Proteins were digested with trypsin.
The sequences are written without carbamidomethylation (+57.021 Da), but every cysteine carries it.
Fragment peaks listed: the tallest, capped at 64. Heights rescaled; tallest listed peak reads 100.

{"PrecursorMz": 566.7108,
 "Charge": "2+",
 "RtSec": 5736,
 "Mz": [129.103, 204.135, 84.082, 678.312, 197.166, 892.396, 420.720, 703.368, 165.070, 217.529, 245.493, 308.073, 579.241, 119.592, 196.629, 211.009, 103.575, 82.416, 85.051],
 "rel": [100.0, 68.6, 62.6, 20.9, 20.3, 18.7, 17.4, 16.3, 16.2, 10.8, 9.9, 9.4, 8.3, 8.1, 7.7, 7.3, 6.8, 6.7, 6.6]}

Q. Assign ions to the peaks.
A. 84.082 = imm. K-NH3, 129.103 = y1-H2O, 204.135 = y2, 308.073 = b2, 579.241 = y5, 678.312 = y6

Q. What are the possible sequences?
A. {"M(ox)CM(ox)VEMDGK": 0.99}